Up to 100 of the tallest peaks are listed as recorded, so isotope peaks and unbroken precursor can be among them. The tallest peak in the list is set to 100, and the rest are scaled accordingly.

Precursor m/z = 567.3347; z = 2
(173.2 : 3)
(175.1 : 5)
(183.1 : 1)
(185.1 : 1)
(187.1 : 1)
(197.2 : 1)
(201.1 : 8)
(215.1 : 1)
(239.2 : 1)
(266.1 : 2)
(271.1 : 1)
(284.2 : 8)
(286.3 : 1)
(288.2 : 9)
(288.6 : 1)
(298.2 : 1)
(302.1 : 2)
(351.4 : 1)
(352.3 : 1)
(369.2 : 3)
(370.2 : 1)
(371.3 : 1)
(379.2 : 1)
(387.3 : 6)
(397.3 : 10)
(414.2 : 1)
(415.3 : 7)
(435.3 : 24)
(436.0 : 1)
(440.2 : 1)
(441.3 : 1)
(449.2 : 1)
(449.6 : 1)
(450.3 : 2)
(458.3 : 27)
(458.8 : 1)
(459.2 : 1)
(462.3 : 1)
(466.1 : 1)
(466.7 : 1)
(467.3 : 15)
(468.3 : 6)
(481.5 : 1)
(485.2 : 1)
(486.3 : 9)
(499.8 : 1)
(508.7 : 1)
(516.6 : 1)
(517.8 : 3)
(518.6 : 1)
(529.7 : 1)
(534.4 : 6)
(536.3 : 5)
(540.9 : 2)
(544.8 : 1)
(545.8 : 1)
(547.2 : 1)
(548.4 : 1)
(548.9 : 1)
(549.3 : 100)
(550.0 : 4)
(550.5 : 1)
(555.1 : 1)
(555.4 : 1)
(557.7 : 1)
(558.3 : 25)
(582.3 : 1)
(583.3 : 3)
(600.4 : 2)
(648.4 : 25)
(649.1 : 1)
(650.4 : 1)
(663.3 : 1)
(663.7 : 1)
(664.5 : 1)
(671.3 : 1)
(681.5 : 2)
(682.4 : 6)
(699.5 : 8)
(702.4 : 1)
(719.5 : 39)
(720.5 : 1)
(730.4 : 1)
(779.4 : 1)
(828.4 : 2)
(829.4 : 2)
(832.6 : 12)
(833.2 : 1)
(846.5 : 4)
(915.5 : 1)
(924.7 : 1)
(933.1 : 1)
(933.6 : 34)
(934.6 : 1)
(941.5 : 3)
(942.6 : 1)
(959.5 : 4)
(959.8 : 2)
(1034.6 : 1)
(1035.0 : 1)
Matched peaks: 175.1 is y1 +R, 288.2 is y2 +L, 435.3 is y3 +F, 534.4 is y4 +V, 648.4 is y5 +N, 719.5 is y6 +A, 832.6 is y7 +L, 933.6 is y8 +T, 467.3 is y8 2+, 517.8 is y9 2+ +T, 201.1 is b2 +VT, 415.3 is b4 +TL, 486.3 is b5 +A, 699.5 is b7 +NV, 846.5 is b8 +F, 959.5 is b9 +L, 284.2 is b3-H2O, 397.3 is b4-H2O, 583.3 is b6-NH3, 681.5 is b7-H2O, 682.4 is b7-NH3, 829.4 is b8-NH3, 941.5 is b9-H2O, 173.2 is a2, 387.3 is a4, 458.3 is a5 or y8-H2O 2+, 558.3 is prec-H2O 2+, 720.5 is y6 13C, 934.6 is y8 13C
Call: VTTLANVFLR
Confidence: 0.99
Calculated mass: 1132.6604 Da
Precursor error: -4.9 ppm
Explained intensity: 65%
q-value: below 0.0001
Species: Prymnesium parvum
Observed mass: 1132.655 Da
Order not shown by the fragments: none

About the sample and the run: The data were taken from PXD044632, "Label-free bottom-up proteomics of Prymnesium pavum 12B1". The specimen is from Prymnesium parvum. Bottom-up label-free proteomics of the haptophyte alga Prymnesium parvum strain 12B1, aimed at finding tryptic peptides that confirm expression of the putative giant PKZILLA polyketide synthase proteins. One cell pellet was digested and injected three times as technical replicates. The peptides come from proteins digested with trypsin. MS/MS on Orbitrap Fusion, fragmentation by CID. Low-resolution MS/MS; allow 0.5 m/z on fragment masses.